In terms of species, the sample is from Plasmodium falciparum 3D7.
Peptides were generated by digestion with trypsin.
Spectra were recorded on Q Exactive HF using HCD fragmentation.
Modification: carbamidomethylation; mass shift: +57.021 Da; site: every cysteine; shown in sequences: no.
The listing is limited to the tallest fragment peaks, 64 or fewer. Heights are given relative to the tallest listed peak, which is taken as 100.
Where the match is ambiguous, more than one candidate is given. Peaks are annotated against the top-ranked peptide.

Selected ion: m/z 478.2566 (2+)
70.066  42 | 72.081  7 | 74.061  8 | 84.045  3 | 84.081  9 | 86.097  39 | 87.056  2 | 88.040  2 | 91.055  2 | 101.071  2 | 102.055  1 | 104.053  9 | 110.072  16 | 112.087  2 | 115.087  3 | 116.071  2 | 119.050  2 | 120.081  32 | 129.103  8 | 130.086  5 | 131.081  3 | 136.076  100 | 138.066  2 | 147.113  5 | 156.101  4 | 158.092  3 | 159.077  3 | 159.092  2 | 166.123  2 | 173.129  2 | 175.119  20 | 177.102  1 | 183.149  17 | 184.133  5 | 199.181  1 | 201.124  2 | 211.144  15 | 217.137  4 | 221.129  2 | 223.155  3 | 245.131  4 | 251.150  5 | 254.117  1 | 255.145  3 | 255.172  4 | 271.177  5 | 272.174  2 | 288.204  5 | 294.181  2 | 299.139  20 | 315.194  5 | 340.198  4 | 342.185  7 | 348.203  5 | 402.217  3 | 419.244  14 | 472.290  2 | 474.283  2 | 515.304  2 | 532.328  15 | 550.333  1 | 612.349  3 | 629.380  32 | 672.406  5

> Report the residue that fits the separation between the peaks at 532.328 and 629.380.
The gap amounts to 97.052; the matching residue is proline (P) at residue mass 97.053.

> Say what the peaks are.
y1 (175.119) | y2 (288.204) | y3 (419.244) | y4 (532.328) | y5 (629.380) | y5²⁺ (315.194) | y1-NH3 (158.092) | y2-NH3 (271.177) | y3-NH3 (402.217) | y4-NH3 (515.304) | y5-NH3 (612.349) | a2 (299.139) | int. PL-CO (183.149) | int. PL (211.144) | int. LM-CO (217.137) | int. LM (245.131) | int. PLM (342.185) | Imm-P (70.066) | Imm-L/I (86.097) | Imm-M (104.053) | Imm-R-NH3 (112.087) | Imm-Y (136.076)

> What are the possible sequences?
1. YYPLMIR - confident

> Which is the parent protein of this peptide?
Multidrug resistance protein 1 (PF3D7_0523000, Q7K6A5), residues 1097 to 1103.

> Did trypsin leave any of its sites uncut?
No missed sites.